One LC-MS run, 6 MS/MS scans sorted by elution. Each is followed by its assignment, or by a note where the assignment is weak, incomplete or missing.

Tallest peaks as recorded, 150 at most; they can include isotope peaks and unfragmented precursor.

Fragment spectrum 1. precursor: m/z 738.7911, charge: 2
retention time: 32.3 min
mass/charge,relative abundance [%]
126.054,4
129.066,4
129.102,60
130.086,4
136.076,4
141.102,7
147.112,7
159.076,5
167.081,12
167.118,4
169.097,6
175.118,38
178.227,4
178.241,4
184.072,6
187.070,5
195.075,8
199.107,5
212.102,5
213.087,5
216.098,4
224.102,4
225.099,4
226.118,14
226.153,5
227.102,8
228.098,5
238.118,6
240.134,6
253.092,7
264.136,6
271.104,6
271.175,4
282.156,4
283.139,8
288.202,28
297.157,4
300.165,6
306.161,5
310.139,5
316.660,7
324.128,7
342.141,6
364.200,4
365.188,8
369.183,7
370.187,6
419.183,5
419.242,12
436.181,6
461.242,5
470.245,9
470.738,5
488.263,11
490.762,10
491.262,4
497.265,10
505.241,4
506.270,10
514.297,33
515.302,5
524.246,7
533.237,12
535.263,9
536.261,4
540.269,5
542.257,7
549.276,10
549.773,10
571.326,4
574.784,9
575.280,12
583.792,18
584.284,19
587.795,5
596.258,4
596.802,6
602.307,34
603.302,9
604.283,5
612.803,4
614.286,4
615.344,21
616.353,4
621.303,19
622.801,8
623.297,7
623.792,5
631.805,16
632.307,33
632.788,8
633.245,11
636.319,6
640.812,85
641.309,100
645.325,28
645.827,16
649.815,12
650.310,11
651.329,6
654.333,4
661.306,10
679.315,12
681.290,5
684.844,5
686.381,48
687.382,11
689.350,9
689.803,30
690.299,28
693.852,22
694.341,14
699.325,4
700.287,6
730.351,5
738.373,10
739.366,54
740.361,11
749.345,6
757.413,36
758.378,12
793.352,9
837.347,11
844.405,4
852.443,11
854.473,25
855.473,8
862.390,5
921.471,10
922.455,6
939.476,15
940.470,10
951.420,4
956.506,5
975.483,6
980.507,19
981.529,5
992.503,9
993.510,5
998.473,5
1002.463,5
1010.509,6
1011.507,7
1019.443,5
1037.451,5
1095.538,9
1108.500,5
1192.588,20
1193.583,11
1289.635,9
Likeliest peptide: GGS[+79.9663]SASLHNS[+79.9663]LMR, medium / GGSS[+79.9663]ASLHNS[+79.9663]LMR, very low
Organism: Mus musculus
Explained peaks under the best match: y1 at 175.118, b3-H3PO4 at 184.072, b4-H3PO4 at 271.104, y2 at 306.161, b5-H3PO4 at 342.141, y6++ at 419.183, y3 at 419.242, y8-H3PO4++ at 470.245, y4-H3PO4 at 488.263, b7-H3PO4 at 542.257, y10-H3PO4++ at 549.276, y10-H3PO4++ M+1 at 549.773, y5-H3PO4 at 602.307, y11-H3PO4++ at 632.788, b8-H3PO4 at 679.315, parent-H3PO4++ at 689.803, parent-H3PO4++ M+1 at 690.299, y5 at 700.287, b9-H3PO4 at 793.352, y6 at 837.347, y7-H3PO4 at 852.443, y8-H3PO4 at 939.476, y9-H3PO4 at 1010.509, y9-H3PO4 M+1 at 1011.507, y8-H2O at 1019.443, y8 at 1037.451, y9 at 1108.500

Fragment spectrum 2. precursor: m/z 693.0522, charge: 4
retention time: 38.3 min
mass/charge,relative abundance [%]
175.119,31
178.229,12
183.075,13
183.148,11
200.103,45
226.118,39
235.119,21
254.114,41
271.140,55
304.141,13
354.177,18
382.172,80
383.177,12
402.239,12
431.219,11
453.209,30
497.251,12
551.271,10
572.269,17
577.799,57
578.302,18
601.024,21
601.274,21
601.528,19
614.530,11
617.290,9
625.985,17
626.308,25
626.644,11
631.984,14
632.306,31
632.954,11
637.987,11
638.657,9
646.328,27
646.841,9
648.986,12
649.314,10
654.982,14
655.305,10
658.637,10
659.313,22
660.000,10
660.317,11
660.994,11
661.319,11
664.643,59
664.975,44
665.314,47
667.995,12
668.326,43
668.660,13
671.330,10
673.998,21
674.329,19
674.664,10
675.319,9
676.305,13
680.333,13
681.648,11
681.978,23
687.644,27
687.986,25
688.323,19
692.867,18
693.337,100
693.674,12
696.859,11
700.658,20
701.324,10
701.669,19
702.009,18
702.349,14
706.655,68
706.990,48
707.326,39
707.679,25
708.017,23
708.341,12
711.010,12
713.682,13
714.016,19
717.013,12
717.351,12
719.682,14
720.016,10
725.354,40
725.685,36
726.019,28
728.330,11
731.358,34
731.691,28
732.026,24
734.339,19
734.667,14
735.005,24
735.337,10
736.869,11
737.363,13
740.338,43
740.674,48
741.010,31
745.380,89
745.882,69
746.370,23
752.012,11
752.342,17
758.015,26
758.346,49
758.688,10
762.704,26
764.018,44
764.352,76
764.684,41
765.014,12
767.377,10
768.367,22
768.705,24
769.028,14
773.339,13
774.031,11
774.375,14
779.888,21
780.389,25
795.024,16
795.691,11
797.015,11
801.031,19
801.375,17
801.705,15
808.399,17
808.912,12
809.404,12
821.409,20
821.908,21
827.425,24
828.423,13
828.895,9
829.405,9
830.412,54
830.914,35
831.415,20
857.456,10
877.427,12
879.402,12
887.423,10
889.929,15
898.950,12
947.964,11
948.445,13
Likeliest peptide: [-17.0265]-QAAQATGS[+79.9663]PHTS[+79.9663]PTHGGGRPMPMPVR, fairly high / [-17.0265]-QAAQAT[+79.9663]GSPHTS[+79.9663]PTHGGGRPMPMPVR, very low
Explained peaks under the best match: y1 at 175.119, b2 at 183.075, a3 at 226.118, b3 at 254.114, internal AAQ at 271.140, a4 at 354.177, b4 at 382.172, b4 M+1 at 383.177, y12+++ at 431.219, b5 at 453.209, y14+++ at 497.251, y11++ at 577.799, y11++ M+1 at 578.302, y12++ at 646.328, y18+++ at 664.643, y18+++ M+1 at 664.975, y18+++ M+2 at 665.314, y13++ at 696.859, y14-NH3++ at 736.869, y14++ at 745.380, y14++ M+1 at 745.882, y15-H3PO4++ at 779.888, y15-H3PO4++ M+1 at 780.389, y7 at 827.425, y7 M+1 at 828.423, y16-H3PO4++ at 830.412, y16-H3PO4++ M+1 at 830.914, y16-H3PO4++ M+2 at 831.415, y16++ at 879.402, y17-H3PO4++ at 898.950

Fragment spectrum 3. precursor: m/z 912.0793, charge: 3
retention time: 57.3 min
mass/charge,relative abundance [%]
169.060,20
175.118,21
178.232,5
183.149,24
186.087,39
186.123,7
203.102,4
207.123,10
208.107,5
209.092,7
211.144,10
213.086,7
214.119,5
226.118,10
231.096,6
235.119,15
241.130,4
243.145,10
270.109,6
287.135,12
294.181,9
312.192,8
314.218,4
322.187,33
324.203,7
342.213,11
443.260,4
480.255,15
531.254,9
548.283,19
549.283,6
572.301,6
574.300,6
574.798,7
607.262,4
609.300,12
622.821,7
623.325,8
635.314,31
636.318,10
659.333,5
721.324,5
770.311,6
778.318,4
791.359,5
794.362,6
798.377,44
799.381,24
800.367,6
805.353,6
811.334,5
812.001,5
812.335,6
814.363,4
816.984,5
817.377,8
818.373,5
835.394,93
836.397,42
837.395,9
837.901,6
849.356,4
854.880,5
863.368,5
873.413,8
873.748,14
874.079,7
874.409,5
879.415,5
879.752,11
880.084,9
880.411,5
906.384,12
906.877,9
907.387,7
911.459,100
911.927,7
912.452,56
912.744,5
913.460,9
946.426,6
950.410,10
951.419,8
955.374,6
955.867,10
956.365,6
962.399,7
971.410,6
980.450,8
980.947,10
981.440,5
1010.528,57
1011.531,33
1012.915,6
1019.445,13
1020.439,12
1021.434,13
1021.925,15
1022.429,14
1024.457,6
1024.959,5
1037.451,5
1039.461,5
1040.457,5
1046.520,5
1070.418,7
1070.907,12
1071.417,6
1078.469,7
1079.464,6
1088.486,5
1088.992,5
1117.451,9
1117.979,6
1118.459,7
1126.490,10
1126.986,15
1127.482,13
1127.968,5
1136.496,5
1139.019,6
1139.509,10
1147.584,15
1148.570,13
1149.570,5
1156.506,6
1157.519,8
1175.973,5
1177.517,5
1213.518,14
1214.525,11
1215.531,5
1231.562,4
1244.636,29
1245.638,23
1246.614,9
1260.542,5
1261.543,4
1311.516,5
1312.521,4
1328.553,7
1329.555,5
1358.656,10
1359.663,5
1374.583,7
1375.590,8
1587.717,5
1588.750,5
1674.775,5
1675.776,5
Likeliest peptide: KNVTESS[+79.9663]SFSGGDNPHVLYSPEFR, very low / KNVTESSSFS[+79.9663]GGDNPHVLYSPEFR, very low / KNVTESSS[+79.9663]FSGGDNPHVLYSPEFR, very low / KNVTES[+79.9663]SSFSGGDNPHVLYSPEFR, very low
Organism: Mus musculus
Explained peaks under the best match: y1 at 175.118, y3++ at 226.118, b2 at 243.145, a3 at 314.218, y2 at 322.187, b3-H2O at 324.203, b3 at 342.213, b4 at 443.260, y4-NH3 at 531.254, y4 at 548.283, y4 M+1 at 549.283, b5 at 572.301, y9++ at 574.300, y9++ M+1 at 574.798, y10++ at 622.821, y10++ M+1 at 623.325, y5 at 635.314, y5 M+1 at 636.318, b6 at 659.333, y6 at 798.377, y6 M+1 at 799.381, parent-H3PO4+++ at 879.415, parent-H3PO4+++ M+1 at 879.752, parent-H3PO4+++ M+2 at 880.084, parent-H3PO4+++ M+3 at 880.411, y17-NH3++ at 946.426, y8 at 1010.528, y8 M+1 at 1011.531, y9 at 1147.584, b23-H3PO4++ at 1231.562, y10 at 1244.636, y10 M+1 at 1245.638, y15 at 1674.775, y15 M+1 at 1675.776

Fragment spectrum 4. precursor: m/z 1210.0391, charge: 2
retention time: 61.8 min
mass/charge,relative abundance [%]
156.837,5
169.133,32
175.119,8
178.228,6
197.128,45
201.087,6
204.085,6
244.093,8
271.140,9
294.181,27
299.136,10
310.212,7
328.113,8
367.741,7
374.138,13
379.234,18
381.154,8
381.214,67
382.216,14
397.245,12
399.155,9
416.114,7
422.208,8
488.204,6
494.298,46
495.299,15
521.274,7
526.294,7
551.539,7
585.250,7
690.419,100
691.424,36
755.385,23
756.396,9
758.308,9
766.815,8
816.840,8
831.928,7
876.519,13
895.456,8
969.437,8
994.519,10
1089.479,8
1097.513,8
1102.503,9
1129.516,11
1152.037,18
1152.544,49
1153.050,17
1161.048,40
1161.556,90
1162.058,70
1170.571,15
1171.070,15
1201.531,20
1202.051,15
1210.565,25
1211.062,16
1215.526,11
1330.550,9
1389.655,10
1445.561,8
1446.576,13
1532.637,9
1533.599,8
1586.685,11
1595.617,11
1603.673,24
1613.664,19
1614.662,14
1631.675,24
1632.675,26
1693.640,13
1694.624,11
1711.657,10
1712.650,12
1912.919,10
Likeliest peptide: ESEAQDSVSRGS[+79.9663]DDSVPVISFK, medium / ESEAQDS[+79.9663]VSRGSDDSVPVISFK, very low / ESEAQDSVS[+79.9663]RGSDDSVPVISFK, very low
Organism: Mus musculus
Explained peaks under the best match: y2 at 294.181, internal PVI at 310.212, b3-H2O at 328.113, y3 at 381.214, y3 M+1 at 382.216, internal PVIS at 397.245, b4-H2O at 399.155, y4 at 494.298, y4 M+1 at 495.299, y6 at 690.419, y6 M+1 at 691.424, b15-H3PO4++ at 766.815, y8 at 876.519, b10 at 1089.479, parent-H3PO4++ at 1161.048, parent-H3PO4++ M+1 at 1161.556, parent-H3PO4++ M+2 at 1162.058, parent-NH3++ at 1201.531, b12-H3PO4 at 1215.526, b13-H3PO4 at 1330.550, b16-H3PO4 at 1631.675, b16-H3PO4 M+1 at 1632.675, b16-H2O at 1711.657, b16-H2O M+1 at 1712.650

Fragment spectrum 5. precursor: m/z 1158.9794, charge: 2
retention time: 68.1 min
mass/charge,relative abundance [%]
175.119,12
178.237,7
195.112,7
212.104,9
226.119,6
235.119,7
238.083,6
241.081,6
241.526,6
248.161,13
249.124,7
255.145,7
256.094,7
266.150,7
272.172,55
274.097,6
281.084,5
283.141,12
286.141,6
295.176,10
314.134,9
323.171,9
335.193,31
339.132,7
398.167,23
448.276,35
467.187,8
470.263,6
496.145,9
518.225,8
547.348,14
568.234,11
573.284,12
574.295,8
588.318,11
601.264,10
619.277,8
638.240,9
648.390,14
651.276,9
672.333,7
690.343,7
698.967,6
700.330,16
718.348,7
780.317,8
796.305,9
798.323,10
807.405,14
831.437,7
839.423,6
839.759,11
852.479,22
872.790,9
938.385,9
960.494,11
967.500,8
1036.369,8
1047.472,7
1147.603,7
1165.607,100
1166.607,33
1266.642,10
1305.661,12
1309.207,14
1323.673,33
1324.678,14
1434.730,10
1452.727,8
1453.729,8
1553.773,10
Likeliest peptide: AAS[+79.9663]ADS[+79.9663]TTEGTPTDGFTVLSTK, low / AAS[+79.9663]ADST[+79.9663]TEGTPTDGFTVLSTK, low
Organism: Mus musculus
Explained peaks under the best match: b3-H3PO4 at 212.104, y2 at 248.161, internal FT at 249.124, b4-H3PO4 at 283.141, internal PTD at 314.134, y3 at 335.193, b5-H3PO4 at 398.167, y4 at 448.276, b5 at 496.145, internal PTDGF at 518.225, y5 at 547.348, y11-H2O++ at 574.295, y6 at 648.390, y14-NH3++ at 718.348, y8 at 852.479, y9 at 967.500, y11-H2O at 1147.603, y11 at 1165.607, y11 M+1 at 1166.607, y12 at 1266.642, y13-H2O at 1305.661, y13 at 1323.673, y13 M+1 at 1324.678, y14-H2O at 1434.730, y14 at 1452.727, y14 M+1 at 1453.729, y15 at 1553.773

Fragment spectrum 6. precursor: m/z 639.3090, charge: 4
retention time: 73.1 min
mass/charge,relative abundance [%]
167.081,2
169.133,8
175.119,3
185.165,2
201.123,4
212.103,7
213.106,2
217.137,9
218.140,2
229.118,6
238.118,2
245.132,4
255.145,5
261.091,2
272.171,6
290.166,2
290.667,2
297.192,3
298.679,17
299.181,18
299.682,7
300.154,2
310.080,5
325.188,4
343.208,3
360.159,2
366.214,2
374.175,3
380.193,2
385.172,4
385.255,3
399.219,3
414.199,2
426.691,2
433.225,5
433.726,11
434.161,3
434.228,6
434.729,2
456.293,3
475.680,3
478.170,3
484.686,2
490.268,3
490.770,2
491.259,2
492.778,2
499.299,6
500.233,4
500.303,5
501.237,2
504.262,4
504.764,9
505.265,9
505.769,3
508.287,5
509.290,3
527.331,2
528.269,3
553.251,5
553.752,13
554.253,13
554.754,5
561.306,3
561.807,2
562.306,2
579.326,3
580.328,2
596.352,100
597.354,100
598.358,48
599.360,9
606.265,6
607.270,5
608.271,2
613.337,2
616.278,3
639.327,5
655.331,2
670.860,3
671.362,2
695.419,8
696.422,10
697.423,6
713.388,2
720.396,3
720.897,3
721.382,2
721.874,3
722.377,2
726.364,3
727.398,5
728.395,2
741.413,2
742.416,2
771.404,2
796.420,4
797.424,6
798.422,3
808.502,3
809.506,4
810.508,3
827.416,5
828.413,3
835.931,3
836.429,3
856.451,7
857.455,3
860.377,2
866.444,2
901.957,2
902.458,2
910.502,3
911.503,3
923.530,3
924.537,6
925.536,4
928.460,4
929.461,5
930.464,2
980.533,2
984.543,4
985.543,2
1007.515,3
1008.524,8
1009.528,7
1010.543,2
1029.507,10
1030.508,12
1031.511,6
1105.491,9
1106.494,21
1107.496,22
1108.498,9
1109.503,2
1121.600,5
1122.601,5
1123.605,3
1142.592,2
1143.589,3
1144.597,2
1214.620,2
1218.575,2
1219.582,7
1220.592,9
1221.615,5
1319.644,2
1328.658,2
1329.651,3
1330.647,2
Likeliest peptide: RQHSY[+79.9663]DTFVDLQKEEAALAPR, low / RQHS[+79.9663]YDTFVDLQKEEAALAPR, very low
Organism: Mus musculus
Explained peaks under the best match: y1 at 175.119, y2-NH3 at 255.145, y2 at 272.171, y3 at 343.208, b6++ at 434.161, y4 at 456.293, b7-H2O++ at 475.680, b7++ at 484.686, y9++ at 492.778, y5 at 527.331, y12++ at 670.860, y12++ M+1 at 671.362, y13++ at 720.396, y13++ M+1 at 720.897, y15-NH3++ at 835.931, y15-NH3++ M+1 at 836.429, y8 at 856.451, y8 M+1 at 857.455, y16++ at 901.957, y16++ M+1 at 902.458, y9 at 984.543, y9 M+1 at 985.543, b18++ at 1106.494

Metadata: In terms of species, the sample is from Mus musculus. Sample details: strain: C57; material: sensorimotor cortex homogenate; treatment: alpha-synuclein preformed fibrils; time: 3 months post-injection; extract: phosphopeptide enrichment (PolyMAC). Proteins were digested with trypsin. Instrument: Orbitrap Fusion Lumos; fragmentation: HCD.